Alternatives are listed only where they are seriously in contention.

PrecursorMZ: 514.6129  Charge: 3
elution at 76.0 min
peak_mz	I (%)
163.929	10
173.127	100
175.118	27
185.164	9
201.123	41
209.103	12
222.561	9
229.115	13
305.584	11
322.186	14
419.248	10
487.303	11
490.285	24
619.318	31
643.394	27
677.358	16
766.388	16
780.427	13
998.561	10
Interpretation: ALHAVGQVFEAMIR - 0.90
Molecular formula: C69H112N20O18S
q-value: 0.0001
Species: Mycobacterium tuberculosis
Neutral mass: 1540.817 Da
Fragment ions: 619.318 (y5), 175.118 (y1), 490.285 (y4), 766.388 (y6), 322.186 (b3), 419.248 (y3)

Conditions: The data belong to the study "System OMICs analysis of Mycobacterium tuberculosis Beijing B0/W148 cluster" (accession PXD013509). organism=Mycobacterium tuberculosis. Experimental condition: material: cells; medium: Middlebrook 7H9 with OADC; extract: whole-cell lysate, in-gel trypsin digest. The proteins underwent trypsin digestion. Analysis was carried out on Q Exactive.